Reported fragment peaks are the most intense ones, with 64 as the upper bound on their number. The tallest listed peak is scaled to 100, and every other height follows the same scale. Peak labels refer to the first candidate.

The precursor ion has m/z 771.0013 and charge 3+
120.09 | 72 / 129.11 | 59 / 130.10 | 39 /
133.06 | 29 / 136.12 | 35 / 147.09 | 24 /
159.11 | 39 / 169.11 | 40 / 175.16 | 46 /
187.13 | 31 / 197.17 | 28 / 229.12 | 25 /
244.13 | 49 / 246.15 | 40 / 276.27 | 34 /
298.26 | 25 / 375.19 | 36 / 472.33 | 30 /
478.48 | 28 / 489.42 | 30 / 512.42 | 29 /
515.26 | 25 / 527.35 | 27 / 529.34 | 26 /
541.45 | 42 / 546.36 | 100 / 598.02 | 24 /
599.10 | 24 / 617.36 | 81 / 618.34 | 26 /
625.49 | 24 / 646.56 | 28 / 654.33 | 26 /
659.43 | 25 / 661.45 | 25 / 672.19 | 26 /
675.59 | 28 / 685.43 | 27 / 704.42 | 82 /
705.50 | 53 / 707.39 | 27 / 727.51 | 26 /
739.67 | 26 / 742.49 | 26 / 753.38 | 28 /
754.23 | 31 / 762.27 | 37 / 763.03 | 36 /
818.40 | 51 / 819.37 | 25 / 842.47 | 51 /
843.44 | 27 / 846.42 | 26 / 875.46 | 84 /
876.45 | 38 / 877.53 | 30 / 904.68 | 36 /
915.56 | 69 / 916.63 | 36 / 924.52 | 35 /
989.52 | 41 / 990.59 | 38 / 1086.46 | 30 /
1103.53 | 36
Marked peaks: F immonium = 120.09, W immonium = 159.11, y1 = 175.16, y2-NH3 = 229.12, y2 = 246.15, y3 or b4 = 375.19, y4 = 489.42, b10^2+ = 512.42, b6-H2O = 515.26, y5-NH3 = 529.34, y5 = 546.36, y6 = 617.36, y6 isotope = 618.34, b8-H2O = 659.43, y7 = 704.42, y8 = 818.40, y8 isotope = 819.37, y9 = 875.46, y9 isotope = 876.45, y10 = 989.52, y11-NH3 = 1086.46, y11 = 1103.53
Best match: IGFGTGGSWC(+57.02)GQNNGNSAGNEAR
How sure: very high, 99%
Modifications: carbamidomethylation on C10 | Mass error: -0.5 ppm | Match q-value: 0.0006 | From protein: Fibrinogen C-terminal domain-containing protein (A0A913XS20) | Location: 509-531 | Neutral mass: 2309.982 Da

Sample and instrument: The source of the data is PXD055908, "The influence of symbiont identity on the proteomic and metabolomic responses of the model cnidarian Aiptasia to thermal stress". Origin (species): Exaiptasia diaphana. Sample details: material: host tissue fraction (symbionts removed). Cleaved with trypsin. Acquired on Orbitrap Fusion Lumos with HCD. Low-resolution MS/MS; allow 0.5 m/z on fragment masses.